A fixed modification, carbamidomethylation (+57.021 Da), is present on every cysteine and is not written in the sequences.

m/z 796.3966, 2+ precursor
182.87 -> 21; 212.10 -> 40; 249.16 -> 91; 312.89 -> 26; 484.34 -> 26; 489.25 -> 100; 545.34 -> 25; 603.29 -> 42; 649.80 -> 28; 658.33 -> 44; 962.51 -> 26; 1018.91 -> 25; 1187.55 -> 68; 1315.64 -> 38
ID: YIKDNNLQNPNMK
P(correct): 0.90
Molecular formula: C68H110N20O22S
Theoretical neutral mass: 1590.7824 Da
Matched intensity: 75%
Backbone bonds with an ion: 4 of 12
Order taken from the database: Y1-I2, D4-Q8, P10-K13
Fragment annotation: 489.25 is y4 | 249.16 is a2 | 1187.55 is y10 | 658.33 is y11++ | 603.29 is y5 | 212.10 is int. NP | 1315.64 is y11 | 649.80 is y11-NH3++

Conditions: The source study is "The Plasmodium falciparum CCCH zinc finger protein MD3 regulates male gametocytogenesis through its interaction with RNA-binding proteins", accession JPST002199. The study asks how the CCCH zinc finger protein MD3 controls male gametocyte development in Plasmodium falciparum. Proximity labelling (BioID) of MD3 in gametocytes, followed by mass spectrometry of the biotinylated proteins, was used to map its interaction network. Experimental condition: organism: Plasmodium falciparum. Peptides were generated by digestion with trypsin. Fragmentation | HCD.